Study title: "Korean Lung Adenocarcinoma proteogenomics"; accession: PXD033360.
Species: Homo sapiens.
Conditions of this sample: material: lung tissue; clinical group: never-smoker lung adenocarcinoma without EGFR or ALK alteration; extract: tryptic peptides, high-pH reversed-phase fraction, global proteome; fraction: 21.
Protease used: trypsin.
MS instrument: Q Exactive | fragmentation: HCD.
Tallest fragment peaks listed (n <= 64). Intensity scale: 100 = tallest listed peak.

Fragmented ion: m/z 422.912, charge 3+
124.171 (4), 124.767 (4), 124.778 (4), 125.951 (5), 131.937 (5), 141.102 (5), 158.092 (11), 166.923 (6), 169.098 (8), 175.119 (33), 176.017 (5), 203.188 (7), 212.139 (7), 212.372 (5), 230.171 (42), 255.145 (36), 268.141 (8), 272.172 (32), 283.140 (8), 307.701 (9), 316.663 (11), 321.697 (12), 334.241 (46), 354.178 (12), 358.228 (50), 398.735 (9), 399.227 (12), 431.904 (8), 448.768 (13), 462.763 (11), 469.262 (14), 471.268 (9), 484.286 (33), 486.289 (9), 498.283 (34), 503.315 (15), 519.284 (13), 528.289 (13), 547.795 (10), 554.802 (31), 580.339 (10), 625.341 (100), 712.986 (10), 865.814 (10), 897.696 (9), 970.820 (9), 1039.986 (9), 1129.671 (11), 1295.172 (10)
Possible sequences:
1. (tmt)-GARQPQQPR - fairly high
Molecular formula: C50[13C]4H92N19[15N]O15 | Theoretical neutral mass: 1265.7156 Da | Bonds covered: 5 of 8 | Protein match: Protein SCAI (SCAI, Q8N9R8) | Species: Homo sapiens | Residues the ladder does not order: G1-A2, R3-Q4
Labelled peaks: y5 = 625.341, b2 = 358.228, intact tag = 230.171, y2-17 = 255.145, b7^2 = 498.283, y1 = 175.119, y2 = 272.172, y4 = 528.289, b4^2 = 321.697, internal QPQ = 354.178, y1-17 = 158.092